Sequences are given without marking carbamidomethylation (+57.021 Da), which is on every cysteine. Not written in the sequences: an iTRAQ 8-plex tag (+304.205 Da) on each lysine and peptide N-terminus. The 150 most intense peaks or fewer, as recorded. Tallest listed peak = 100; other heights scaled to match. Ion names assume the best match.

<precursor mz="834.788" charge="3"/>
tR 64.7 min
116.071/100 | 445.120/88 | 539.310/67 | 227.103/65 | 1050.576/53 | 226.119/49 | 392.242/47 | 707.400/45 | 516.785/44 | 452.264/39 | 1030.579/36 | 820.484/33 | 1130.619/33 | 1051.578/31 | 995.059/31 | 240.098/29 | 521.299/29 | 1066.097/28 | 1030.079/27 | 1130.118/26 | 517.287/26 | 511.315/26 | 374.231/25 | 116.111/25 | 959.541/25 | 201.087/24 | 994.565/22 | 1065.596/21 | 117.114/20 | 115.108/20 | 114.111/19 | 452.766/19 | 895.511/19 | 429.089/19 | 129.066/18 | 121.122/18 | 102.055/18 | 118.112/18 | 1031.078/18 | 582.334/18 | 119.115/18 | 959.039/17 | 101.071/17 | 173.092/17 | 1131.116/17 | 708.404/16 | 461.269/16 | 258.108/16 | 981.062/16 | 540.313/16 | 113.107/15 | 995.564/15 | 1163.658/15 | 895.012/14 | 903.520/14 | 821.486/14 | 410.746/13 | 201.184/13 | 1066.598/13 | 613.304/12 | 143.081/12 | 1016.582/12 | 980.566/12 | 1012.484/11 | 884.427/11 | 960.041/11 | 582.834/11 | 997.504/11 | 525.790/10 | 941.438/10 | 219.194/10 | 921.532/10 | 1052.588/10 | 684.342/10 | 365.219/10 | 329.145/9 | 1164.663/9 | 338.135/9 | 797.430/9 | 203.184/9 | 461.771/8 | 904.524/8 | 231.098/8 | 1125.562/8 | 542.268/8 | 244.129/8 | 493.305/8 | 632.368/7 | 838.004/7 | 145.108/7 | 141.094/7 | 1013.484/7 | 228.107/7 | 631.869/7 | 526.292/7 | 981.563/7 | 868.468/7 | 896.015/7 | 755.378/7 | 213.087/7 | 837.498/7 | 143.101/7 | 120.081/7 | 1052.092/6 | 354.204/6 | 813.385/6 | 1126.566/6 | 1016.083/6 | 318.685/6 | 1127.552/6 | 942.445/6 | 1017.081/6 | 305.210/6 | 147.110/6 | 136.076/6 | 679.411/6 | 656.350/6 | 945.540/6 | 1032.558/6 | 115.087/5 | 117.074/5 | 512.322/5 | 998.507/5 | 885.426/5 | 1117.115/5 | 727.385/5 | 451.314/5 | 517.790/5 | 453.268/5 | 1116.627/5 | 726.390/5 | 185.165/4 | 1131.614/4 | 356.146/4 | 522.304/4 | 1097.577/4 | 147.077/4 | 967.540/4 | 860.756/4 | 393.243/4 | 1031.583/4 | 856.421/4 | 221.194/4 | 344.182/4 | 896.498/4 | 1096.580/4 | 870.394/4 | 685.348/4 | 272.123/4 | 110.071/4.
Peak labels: imm Q 101.071, imm E 102.055, reporter ion 113.107, reporter ion 114.111, reporter ion 115.108, reporter ion 116.111, reporter ion 117.114, reporter ion 118.112, reporter ion 119.115, reporter ion 121.122, y2-H2O 226.119, y2-NH3 227.103, y2-NH3 13C 228.107, y2 244.129, int AAE 272.123, tag ion 305.210, int AEQ 329.145, int LTE 344.182, y3-NH3 356.146, b1 392.242, b1 13C 393.243, a2 511.315, a2 13C 512.322, b2-H2O 521.299, b2-H2O 13C 522.304, b2 539.310, b2 13C 540.313, a4 679.411, b4 707.400, b4 13C 708.404, b5 820.484, b5 13C 821.486, b13++ 837.498, b13++ 13C 838.004, b14++ 895.012, b14++ 13C 895.511, b14++ 13C2 896.015, b6-H2O 903.520, b6-H2O 13C 904.524, b6 921.532, b15++ 959.039, b15++ 13C 959.541, b15++ 13C2 960.041, b16++ 994.565, b16++ 13C 995.059, b16++ 13C2 995.564, b17++ 1030.079, b17++ 13C 1030.579, b17++ 13C2 1031.078, b17++ 13C3 1031.583, b7-H2O 1032.558, b7 1050.576, b7 13C 1051.578, b7 13C2 1052.588, b18++ 1065.596, b18++ 13C 1066.097, b18++ 13C2 1066.598, y11 1127.552, b19++ 1130.118, b19++ 13C 1130.619, b19++ 13C2 1131.116, b19++ 13C3 1131.614, b8 1163.658, b8 13C 1164.663
Putative IDs:
1. SFPALTELVLAARDQAAAEQP (almost certain)
Elemental formula: C104[13C]7H180N29[15N]O35; Calculated monoisotopic mass: 2501.3433 Da; Backbone bonds with an ion: 15 of 20

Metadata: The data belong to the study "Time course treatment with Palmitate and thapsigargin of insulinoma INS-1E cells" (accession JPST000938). The sample was prepared from Rattus rattus. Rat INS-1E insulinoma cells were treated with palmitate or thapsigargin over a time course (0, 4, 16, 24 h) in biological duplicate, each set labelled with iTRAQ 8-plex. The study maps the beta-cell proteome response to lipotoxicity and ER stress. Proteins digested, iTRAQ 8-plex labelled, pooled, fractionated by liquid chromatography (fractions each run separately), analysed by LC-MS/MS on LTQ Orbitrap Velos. Sample details: material: INS-1E insulinoma cells; strain: INS-1E. The enzyme used for digestion was trypsin. Instrument: LTQ Orbitrap Velos, HCD.